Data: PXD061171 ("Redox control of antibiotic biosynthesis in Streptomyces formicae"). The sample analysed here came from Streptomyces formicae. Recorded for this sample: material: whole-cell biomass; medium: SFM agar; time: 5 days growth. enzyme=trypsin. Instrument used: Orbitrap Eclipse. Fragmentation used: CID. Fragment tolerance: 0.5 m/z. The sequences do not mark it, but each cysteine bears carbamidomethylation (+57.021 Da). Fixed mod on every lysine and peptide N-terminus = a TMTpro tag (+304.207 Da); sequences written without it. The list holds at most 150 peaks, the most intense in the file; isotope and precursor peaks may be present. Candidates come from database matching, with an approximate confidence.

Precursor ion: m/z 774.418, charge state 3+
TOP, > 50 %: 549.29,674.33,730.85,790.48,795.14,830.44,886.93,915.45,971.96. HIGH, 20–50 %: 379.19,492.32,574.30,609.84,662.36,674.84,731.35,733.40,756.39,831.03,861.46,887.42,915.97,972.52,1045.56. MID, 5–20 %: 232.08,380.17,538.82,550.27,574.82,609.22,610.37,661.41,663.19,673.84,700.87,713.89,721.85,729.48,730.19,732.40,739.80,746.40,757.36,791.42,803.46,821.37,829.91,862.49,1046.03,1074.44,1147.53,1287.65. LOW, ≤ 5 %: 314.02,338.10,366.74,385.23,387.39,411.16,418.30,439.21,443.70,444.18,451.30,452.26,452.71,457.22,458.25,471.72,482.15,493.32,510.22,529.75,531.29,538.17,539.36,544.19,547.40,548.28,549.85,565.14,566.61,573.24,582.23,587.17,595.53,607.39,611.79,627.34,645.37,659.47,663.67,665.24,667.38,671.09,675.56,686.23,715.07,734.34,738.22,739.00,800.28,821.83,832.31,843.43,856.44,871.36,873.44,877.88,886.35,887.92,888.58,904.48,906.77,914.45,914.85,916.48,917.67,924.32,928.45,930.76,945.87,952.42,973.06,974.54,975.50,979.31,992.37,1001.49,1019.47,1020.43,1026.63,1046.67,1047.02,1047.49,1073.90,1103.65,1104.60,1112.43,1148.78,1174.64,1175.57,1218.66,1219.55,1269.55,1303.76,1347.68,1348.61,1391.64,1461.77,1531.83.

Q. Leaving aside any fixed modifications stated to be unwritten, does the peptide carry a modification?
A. No.

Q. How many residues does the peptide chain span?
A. Length: 22 residues.

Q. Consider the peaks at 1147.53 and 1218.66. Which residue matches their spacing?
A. The separation is 71.13, consistent with alanine (A) at residue mass 71.04.

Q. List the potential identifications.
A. DGALAATDGAAELAGALGLFGR (high, 99%)

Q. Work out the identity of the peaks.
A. y2 232.08; y3 379.19; y4 492.32; y5 549.29; y6 662.36; y7 733.40; y8 790.48; y9 861.46; y10 974.54; y11 1103.65; y12 1174.64; y18 2+ 831.03; b3 548.28; b4 661.41; b6 803.46; b8 1019.47; b9 2+ 538.82; b10 1147.53; b10 2+ 574.30; b11 1218.66; b11 2+ 609.84; b12 1347.68; b12 2+ 674.33; b13 2+ 730.85; b15 2+ 795.14; b16 2+ 830.44; b17 2+ 886.93; b18 2+ 915.45; b19 2+ 971.96; b20 2+ 1045.56; y6-NH3 645.37; y3 13C 380.17; y4 13C 493.32; y6 13C 663.19; y7 13C 734.34; y8 13C 791.42; y9 13C 862.49; y10 13C 975.50; y11 13C 1104.60; y12 13C 1175.57; b11 13C 1219.55; b12 13C 1348.61

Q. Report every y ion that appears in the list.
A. y2, y3, y4, y5, y6, y7, y8, y9, y10, y11, y12 and y18.

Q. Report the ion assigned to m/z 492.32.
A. Ion: y4. m/z: 492.32. Corresponds to the last 4 residues (LFGR), charge 1+.